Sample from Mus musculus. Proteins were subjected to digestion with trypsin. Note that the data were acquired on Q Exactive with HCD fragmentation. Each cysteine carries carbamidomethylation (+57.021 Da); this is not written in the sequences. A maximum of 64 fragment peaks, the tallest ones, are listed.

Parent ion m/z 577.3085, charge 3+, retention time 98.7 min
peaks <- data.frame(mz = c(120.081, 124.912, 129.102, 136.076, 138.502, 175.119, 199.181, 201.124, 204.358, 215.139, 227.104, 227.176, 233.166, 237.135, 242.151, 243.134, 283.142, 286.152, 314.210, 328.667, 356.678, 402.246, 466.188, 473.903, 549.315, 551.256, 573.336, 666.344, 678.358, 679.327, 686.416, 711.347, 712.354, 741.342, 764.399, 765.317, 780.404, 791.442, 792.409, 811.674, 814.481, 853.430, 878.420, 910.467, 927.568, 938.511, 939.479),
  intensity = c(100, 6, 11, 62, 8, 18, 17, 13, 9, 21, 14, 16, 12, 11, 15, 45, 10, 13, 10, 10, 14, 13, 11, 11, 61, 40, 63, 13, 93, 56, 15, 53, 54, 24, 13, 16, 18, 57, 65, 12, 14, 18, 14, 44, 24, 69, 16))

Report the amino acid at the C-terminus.
Arginine, i.e. R.

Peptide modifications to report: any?
No modifications to list.

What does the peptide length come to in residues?
It has 15 residues.

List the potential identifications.
HVAENAGLFIEFVQR
Confidence in the match: 99%
Next best: none found

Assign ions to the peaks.
120.081  imm F
175.119  y1
215.139  int. IE-28
237.135  b2
242.151  int. AGL
243.134  int. IE
286.152  y2-17
402.246  y3
549.315  y4
551.256  b5
678.358  y5
791.442  y6
938.511  y7